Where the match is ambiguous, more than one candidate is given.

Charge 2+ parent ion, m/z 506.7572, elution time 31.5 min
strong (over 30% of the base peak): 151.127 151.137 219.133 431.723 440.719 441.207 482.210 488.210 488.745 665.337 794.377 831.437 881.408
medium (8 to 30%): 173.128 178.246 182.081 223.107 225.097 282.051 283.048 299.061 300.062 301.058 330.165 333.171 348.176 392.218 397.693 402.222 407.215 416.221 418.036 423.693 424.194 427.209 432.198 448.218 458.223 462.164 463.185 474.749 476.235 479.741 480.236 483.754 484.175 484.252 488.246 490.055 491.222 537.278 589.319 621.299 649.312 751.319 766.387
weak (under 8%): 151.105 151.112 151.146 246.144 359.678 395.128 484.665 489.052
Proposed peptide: SHAGALQESL
Estimated probability: 99%
Mods: none
Chemical formula: C42H69N13O16
Theoretical neutral mass: 1011.4985 Da
Error: +1.3 ppm
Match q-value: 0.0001
Protein match: FAS-associated factor 1 (FAF1, Q9UNN5)
Residues: 181-190
Species: Homo sapiens
Measured neutral mass: 1011.500 Da
Residues whose order the peaks leave open: S1-H2, A3-A5
Marked peaks: 219.133 y2 +SL | 348.176 y3 +E | 476.235 y4 +Q | 589.319 y5 +L | 225.097 b2 +SH | 424.194 b5 +AGA | 537.278 b6 +L | 665.337 b7 +Q | 333.171 b7^2+ | 794.377 b8 +E | 397.693 b8^2+ | 881.408 b9 +S | 441.207 b9^2+ | 330.165 y3-18 | 458.223 y4-18 | 432.198 b9-18^2+ | 766.387 a8

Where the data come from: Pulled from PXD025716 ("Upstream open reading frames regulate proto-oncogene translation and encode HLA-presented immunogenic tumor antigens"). The biological material was derived from Homo sapiens. Sample conditions: material: CD34-enriched hematopoietic progenitor cells from mobilized blood; clinical group: benign (no hematological malignancy); extract: HLA class I peptides (W6/32 immunoaffinity); method: nano-LC-MS/MS, Orbitrap Fusion Lumos, CID, positive. The peptides under study were measured in the absence of a protease digestion step. The experiment used CID for fragmentation.